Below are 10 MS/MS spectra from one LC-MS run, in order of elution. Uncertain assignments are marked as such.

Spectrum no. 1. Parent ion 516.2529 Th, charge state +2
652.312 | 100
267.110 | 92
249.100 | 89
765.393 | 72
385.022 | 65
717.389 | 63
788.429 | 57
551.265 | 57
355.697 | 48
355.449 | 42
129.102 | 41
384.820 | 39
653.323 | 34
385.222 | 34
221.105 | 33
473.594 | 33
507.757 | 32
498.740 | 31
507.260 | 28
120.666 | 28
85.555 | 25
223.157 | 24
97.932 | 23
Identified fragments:
mz,ion
551.265,y(5)
652.312,y(6) +T
765.393,y(7) +L
267.110,b(2) +EH
249.100,b(2)-H2O
Ranked matches:
1. EHLTASMSR [90%]

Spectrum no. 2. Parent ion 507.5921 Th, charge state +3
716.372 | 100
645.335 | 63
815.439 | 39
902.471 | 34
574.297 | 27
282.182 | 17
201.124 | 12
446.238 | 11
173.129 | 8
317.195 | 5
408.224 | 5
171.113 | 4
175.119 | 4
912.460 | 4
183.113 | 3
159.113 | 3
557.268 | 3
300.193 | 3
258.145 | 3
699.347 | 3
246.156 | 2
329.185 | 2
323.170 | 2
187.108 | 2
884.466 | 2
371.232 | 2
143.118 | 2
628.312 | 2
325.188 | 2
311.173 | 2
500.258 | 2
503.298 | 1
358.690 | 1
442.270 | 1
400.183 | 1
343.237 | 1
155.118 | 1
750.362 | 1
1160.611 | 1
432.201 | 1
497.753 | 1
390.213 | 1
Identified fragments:
mz,ion
574.297,y(6)
645.335,y(7) +A
323.170,y(7)++
716.372,y(8) +A
358.690,y(8)++
1160.611,y(12)
628.312,y(7)-NH3
699.347,y(8)-NH3
557.268,b(6)-H2O
173.129,internal TV-CO
183.113,internal TV-H2O
201.124,internal TV
Ranked matches:
1. SMAALTVMAAAPAGMK [70%]
2. SMAALTMVAAAPAGMK [15%]

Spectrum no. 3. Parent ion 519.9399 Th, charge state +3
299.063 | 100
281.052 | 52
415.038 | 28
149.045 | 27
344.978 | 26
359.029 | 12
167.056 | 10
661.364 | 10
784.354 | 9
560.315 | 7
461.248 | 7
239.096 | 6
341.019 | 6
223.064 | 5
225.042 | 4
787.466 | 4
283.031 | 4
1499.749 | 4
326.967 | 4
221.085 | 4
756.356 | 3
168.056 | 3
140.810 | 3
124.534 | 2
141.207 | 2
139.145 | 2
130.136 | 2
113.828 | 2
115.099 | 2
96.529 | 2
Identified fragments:
mz,ion
461.248,y(4)
560.315,y(5) +V
661.364,y(6) +T
784.354,b(8)
Ranked matches:
1. RAGPGSEELTVTNAR [90%]

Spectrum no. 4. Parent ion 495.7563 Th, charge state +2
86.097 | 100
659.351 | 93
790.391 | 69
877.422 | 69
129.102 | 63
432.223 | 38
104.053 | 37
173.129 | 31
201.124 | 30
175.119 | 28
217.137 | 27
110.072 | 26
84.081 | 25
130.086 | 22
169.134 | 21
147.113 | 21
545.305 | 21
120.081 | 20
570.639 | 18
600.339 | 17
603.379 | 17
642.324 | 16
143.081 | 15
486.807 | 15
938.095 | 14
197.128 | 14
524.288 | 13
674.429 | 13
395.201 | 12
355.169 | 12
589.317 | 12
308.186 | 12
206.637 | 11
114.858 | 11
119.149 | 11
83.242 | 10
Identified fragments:
mz,ion
175.119,y(1) +R
432.223,y(3) +QE
545.305,y(4) +L
659.351,y(5) +N
790.391,y(6) +M
877.422,y(7) +S
201.124,b(2) +LS
642.324,y(5)-NH3
173.129,a(2)
86.097,imm. L/I
104.053,imm. M
Ranked matches:
1. LSMNLQER [99%]

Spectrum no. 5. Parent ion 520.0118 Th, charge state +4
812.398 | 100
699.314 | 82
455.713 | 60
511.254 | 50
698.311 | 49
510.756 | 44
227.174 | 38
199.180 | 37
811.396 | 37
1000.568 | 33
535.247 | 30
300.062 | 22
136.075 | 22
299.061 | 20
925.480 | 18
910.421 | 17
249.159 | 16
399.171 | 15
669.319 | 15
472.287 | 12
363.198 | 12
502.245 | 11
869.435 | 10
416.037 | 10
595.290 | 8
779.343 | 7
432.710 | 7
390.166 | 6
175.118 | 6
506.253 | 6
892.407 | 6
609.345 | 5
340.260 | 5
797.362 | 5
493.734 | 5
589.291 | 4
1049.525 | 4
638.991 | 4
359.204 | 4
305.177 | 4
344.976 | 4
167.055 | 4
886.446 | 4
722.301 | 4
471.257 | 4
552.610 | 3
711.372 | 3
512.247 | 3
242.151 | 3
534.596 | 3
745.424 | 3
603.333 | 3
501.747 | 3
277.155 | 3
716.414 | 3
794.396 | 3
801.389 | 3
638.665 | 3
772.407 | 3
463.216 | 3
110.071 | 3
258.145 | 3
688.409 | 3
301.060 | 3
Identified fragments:
mz,ion
175.118,y(1) +R
359.204,y(3) +SP
472.287,y(4) +L
609.345,y(5) +H
305.177,y(5)++
772.407,y(6) +Y
258.145,y(6)+++
886.446,y(7) +N
1049.525,y(8) +Y
801.389,y(13)++
534.596,y(13)+++
638.665,y(16)+++ +LQA
277.155,b(2) +YL
869.435,y(7)-NH3
595.290,b(5)-H2O
506.253,b(9)-NH3++
249.159,a(2)
110.071,imm. H
136.075,imm. Y
Ranked matches:
1. YLQAHTQSVYNYHLSPR [90%]
Further peaks fit a co-eluting peptide: LLIYDASSR (2+), giving b(2) 227.174, b(3) 340.260, y(5) 535.247, y(6) 698.311, y(7) 811.396

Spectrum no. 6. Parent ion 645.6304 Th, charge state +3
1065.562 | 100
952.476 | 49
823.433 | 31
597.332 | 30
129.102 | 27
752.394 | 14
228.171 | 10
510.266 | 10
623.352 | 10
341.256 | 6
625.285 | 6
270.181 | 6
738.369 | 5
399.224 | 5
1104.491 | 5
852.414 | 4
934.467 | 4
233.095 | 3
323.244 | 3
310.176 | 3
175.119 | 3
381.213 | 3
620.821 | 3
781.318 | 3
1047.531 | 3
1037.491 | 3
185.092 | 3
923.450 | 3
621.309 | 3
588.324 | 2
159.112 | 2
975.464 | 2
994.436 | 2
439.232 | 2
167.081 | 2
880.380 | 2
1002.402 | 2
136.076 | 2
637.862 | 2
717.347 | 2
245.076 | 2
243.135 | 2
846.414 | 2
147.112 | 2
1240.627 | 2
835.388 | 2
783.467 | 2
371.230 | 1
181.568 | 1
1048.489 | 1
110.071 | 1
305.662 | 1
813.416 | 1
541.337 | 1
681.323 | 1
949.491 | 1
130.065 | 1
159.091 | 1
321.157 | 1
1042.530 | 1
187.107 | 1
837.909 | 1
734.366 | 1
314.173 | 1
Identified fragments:
mz,ion
147.112,y(1) +K
310.176,y(2) +Y
381.213,y(3) +A
510.266,y(4) +E
625.285,y(5) +D
738.369,y(6) +I
852.414,y(7) +N
923.450,y(8) +A
1037.491,y(9) +N
837.909,y(14)++
129.102,y(1)-H2O
835.388,y(7)-NH3
781.318,b(6)-H2O
880.380,b(7)-H2O
994.436,b(8)-H2O
233.095,a(2)
110.071,imm. H
136.076,imm. Y
Ranked matches:
1. EMIQHC(cam)VNANIDEAYK [90%]

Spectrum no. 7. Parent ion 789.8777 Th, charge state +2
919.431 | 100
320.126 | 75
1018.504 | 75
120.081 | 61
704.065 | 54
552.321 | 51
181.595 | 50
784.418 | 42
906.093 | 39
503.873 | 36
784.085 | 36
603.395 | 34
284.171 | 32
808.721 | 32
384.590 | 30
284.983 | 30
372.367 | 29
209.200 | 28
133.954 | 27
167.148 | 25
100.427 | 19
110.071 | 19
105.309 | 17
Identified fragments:
mz,ion
284.171,y(2) +HK
919.431,y(8)
1018.504,y(9) +V
320.126,b(3) +GDF
110.071,imm. H
120.081,imm. F
Ranked matches:
1. GDFIQVGSAYEQHK [90%]

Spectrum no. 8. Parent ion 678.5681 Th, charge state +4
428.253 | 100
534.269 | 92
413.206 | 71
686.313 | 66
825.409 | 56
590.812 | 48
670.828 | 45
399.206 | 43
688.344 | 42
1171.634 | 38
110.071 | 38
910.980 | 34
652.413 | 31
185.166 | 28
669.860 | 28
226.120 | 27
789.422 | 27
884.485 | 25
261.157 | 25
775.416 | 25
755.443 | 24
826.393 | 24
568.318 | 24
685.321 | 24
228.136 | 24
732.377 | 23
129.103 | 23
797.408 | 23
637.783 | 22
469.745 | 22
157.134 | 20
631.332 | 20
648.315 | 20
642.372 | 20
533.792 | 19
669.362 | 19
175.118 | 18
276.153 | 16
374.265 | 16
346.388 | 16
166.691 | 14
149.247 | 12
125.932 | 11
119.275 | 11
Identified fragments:
mz,ion
261.157,y(2) +NK
637.783,y(12)++
686.313,y(13)++ +P
688.344,b(6)
825.409,b(7) +H
413.206,b(7)++
469.745,b(8)++ +I
534.269,b(9)++ +E
590.812,b(10)++ +I
670.828,b(11)++ +C(cam)
129.103,y(1)-H2O
797.408,a(7)
110.071,imm. H
Ranked matches:
1. RPTFEGHIEIC(cam)PPGMSHSAC(cam)SVNK [90%]

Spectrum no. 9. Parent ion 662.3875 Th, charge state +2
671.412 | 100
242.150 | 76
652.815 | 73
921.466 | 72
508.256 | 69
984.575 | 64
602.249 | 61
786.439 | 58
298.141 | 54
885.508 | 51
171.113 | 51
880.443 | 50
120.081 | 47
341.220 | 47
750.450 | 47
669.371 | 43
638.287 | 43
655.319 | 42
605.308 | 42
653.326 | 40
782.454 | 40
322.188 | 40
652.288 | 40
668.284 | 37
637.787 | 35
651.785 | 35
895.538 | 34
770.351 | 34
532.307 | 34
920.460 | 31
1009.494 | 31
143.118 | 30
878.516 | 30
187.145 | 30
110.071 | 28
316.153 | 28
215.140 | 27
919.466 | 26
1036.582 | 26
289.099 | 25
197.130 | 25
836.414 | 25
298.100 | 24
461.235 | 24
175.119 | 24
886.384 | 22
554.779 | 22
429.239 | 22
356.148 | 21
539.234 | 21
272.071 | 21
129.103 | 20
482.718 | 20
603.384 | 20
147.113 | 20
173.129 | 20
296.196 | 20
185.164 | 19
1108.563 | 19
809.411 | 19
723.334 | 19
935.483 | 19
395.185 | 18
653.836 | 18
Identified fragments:
mz,ion
147.113,y(1) +K
532.307,y(5)
669.371,y(6) +H
782.454,y(7) +L
895.538,y(8) +L
316.153,b(3) +DTV
429.239,b(4) +L
129.103,y(1)-H2O
878.516,y(8)-NH3
298.141,b(3)-H2O
110.071,imm. H
Ranked matches:
1. DTVLLLHGLSQK [90%]

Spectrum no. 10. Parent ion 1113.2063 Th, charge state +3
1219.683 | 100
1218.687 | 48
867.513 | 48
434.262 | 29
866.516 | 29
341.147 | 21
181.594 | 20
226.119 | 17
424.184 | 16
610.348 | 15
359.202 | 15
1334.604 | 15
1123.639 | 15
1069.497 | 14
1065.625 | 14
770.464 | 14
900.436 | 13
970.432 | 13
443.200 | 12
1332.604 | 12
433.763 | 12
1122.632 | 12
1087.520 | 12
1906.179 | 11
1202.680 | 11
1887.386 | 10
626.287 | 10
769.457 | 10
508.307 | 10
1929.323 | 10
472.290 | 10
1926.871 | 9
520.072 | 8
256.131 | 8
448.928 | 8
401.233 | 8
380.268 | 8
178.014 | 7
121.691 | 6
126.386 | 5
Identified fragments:
mz,ion
359.202,y(3) +PSR
472.290,y(4) +L
769.457,y(7) +PSI
866.516,y(8) +P
433.763,y(8)++
1218.687,y(12)
970.432,b(19)-NH3++
256.131,internal GPT
341.147,internal PQD
Ranked matches:
1. TSSDSALHTSVMNPSPQDTYPGPTPPSILPSR [60%]

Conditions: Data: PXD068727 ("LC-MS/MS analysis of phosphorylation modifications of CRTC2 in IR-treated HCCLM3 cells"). The biological material was derived from Homo sapiens. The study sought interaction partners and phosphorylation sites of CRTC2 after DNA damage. Protein cleavage by trypsin. Setup: Orbitrap Eclipse, HCD.